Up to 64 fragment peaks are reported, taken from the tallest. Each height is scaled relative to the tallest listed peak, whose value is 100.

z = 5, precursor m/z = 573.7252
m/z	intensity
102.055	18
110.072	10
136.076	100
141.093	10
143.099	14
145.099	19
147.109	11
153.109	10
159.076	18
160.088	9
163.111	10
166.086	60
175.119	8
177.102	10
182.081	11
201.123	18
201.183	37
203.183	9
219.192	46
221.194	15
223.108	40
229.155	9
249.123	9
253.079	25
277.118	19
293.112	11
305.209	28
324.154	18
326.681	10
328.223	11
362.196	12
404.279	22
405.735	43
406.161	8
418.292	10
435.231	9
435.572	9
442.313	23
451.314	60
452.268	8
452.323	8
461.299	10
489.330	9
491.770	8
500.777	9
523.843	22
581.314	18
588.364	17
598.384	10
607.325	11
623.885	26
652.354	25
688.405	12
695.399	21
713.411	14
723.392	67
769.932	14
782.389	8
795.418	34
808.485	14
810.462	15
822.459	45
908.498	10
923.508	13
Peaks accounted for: 451.31 y1; 442.31 y2^2+; 523.84 y3^2+; 588.36 y4^2+; 623.89 y5^2+; 688.41 y6^2+; 769.93 y7^2+; 695.40 b3; 808.49 b4; 607.33 b7^2+; 406.16 int. FEE; 102.06 Imm-E; 136.08 Imm-Y
Candidates:
1) FK[iTRAQ8plex]DIFEEIYEAEYK[iTRAQ8plex]K[iTRAQ8plex] [secure, 99%]
Chemical formula: C114[13C]21H206N27[15N]3O37
Mass error: +4.2 ppm
Share of listed intensity explained: 27%
Bonds covered: 10 of 14
Species: Penaeus vannamei
Observed mass: 2863.590 Da
Order taken from the database: F1-D3, F5-E7

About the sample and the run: This one is from Penaeus vannamei. Conditions of this sample: material: hepatopancreas; treatment: white spot syndrome virus infection; time: 12 h post infection. Proteins were cut into peptides with trypsin. These spectra were measured on Q Exactive HF.